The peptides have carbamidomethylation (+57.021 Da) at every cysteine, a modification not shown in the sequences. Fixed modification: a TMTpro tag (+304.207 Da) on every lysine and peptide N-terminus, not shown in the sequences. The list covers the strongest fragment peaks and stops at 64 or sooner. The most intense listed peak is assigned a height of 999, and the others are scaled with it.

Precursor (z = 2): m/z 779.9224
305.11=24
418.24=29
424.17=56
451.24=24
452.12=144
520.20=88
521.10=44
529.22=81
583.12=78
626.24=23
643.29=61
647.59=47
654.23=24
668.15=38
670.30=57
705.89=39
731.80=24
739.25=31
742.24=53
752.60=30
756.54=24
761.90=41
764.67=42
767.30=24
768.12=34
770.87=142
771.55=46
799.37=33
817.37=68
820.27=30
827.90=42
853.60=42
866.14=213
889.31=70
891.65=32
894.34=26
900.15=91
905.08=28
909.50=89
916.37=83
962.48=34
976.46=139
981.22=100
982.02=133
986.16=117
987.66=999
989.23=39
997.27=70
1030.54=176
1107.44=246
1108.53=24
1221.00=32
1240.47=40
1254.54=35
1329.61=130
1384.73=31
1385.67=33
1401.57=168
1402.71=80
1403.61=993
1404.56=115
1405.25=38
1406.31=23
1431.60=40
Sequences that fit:
1. FMSFVNPLSGR	almost certain
PTMs: only the fixed ones | Formula: C65[13C]7H112N16[15N]2O18S | Precursor error: +0.3 ppm | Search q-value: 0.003 | Protein: Myozenin-2 (MYOZ2, Q9NPC6) | Taxon: Homo sapiens | Precursor neutral mass: 1557.830 Da | Order taken from the database: P7-L8, S9-G10
Assigned peaks:
1107.44 y10
1030.54 b6
452.12 b1
770.87 prec-H2O 2+
976.46 y9
916.37 b5
529.22 y5
583.12 b2
889.31 y8
817.37 b4
643.29 y6
670.30 b3
424.17 a1
742.24 y7
1240.47 b8
799.37 b4-H2O
1385.67 b10 iso1
1384.73 b10
1108.53 y10 iso1
626.24 y6-NH3

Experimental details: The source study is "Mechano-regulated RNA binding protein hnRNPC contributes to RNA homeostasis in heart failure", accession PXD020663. Origin (species): Homo sapiens. The proteins had been digested by trypsin. Spectra were recorded on Orbitrap Fusion Lumos using CID fragmentation. Expect fragment mass errors of up to 0.5 m/z.